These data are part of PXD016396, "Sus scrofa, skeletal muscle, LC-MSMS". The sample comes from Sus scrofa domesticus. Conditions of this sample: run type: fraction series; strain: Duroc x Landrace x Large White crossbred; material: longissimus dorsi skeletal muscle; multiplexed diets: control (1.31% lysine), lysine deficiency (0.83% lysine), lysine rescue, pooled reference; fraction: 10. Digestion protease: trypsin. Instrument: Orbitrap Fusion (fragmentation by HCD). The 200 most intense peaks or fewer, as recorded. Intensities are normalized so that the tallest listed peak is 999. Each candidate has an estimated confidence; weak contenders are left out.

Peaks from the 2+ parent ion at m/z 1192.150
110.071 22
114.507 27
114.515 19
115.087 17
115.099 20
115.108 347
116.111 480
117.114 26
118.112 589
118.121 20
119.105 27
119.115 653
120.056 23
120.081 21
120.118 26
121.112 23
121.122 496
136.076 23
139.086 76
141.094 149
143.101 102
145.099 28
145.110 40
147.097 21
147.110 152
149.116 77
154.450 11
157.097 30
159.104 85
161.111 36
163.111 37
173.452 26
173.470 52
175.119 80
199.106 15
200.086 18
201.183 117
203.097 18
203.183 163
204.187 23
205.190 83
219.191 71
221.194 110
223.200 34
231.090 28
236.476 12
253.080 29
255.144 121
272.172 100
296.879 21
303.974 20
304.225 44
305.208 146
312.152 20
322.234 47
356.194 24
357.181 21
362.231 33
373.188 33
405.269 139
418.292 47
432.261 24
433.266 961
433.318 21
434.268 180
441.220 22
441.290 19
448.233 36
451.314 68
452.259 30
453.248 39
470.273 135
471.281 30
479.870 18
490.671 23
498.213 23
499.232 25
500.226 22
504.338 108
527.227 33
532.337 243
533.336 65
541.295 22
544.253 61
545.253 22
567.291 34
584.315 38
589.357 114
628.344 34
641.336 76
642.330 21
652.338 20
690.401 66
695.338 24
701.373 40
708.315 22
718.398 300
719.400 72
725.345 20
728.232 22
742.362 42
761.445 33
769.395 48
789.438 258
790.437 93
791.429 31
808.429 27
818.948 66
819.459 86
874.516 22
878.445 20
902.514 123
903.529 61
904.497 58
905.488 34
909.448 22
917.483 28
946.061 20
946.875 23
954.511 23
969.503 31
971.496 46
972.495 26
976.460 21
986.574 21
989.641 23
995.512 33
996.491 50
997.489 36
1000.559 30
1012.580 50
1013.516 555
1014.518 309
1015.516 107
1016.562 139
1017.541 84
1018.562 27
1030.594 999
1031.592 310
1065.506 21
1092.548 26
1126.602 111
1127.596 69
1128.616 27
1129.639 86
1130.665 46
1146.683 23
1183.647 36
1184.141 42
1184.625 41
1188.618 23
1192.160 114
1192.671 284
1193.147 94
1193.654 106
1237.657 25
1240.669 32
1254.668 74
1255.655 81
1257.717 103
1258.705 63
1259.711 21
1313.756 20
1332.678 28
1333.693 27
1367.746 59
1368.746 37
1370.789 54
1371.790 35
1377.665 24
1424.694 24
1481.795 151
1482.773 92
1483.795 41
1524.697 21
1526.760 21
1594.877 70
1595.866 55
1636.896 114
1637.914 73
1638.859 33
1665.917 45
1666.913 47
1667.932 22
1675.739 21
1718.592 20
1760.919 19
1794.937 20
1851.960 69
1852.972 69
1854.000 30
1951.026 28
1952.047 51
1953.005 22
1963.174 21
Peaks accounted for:
433.266: b1
119.115: reporter ion
118.112: reporter ion
1013.516: y9
121.122: reporter ion
116.111: reporter ion
115.108: reporter ion
1014.518: y9+i
718.398: b4
1192.671: parent^2+i
789.438: b5
532.337: b2
434.268: b1+i
1481.795: y13
1016.562: b7
405.269: a1
470.273: y4
902.514: b6
255.144: y2-17
1192.160: parent^2
589.357: b3
1126.602: y10
504.338: a2
1015.516: y9+2i
1257.717: b9
272.172: y2
790.437: b5+i
1129.639: b8
175.119: y1
641.336: y6
1254.668: y11
719.400: b4+i
1594.877: y14
1851.960: y17
1127.596: y10+i
1852.972: y17+i
533.336: b2+i
544.253: internal-PFQGN
1367.746: y12
1370.789: b10
996.491: y9-17
769.395: y7
1666.913: y15+i
1665.917: y15
1184.141: parent-17^2+i
701.373: b4-17
453.248: y4-17
584.315: y5
1368.746: y12+i
997.489: y9-17+i
1183.647: parent-17^2
1371.790: b10+i
567.291: y5-17
761.445: a5
995.512: y9-18
373.188: internal-PFQ
1240.669: b9-17
157.097: internal-VG
452.259: y4-18
1951.026: y18
917.483: y17-18^2
119.105: reporter ion
117.114: reporter ion
120.118: reporter ion
356.194: y3-17
121.112: reporter ion
545.253: internal-PFQGN+i
1794.937: y16
118.121: reporter ion
199.106: internal-PT
Proposed peptide: [iTRAQ8plex]-QVGEAINLQIPFQGNPTPR
Confidence: very strong, 99%
Intensity explained: 59%
Bond coverage: 16 of 18
Order not shown by the fragments: P11-F12, P16-T17